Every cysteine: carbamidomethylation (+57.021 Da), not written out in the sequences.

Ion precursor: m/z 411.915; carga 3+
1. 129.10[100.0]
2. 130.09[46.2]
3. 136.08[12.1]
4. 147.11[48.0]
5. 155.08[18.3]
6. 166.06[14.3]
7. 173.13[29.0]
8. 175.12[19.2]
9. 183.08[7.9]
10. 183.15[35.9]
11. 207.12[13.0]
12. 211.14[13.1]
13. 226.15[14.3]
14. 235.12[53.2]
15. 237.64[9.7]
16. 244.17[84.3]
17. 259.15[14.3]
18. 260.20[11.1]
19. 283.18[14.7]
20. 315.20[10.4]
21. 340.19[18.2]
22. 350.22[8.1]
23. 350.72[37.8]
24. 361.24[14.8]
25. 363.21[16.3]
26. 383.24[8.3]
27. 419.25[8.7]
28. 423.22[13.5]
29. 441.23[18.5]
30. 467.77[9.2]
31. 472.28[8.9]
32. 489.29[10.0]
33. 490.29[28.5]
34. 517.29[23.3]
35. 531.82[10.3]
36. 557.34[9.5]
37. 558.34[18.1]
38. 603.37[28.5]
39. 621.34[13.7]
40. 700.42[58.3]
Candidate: (+43.01)-KKPHPIETLK - 0.99
Calculated mass: 1232.7241 Da | Explained intensity: 55% | Order not shown by the fragments: none
Ion assignments: 129.10 [y1-H2O]; 130.09 [y1-NH3]; 147.11 [y1]; 259.15 [b4-NH3(2+)]; 260.20 [y2]; 283.18 [b2-NH3]; 340.19 [PIE internal]; 350.72 [y6(2+)]; 361.24 [y3]; 363.21 [KPH internal]; 419.25 [y7(2+)]; 441.23 [PIET internal]; 467.77 [y8(2+)]; 472.28 [y4-H2O]; 490.29 [y4]; 517.29 [b4-NH3]; 531.82 [y9(2+)]; 603.37 [y5]; 700.42 [y6]

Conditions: Sample origin: Homo sapiens. Sample conditions: clinical group: histologically normal; time: fetal; material: heart; extract: basic reversed-phase peptide fractionation; method: basic reversed-phase fractionation, LTQ Orbitrap Elite; fraction: 21. Digested with trypsin. Fragmentation mode: HCD.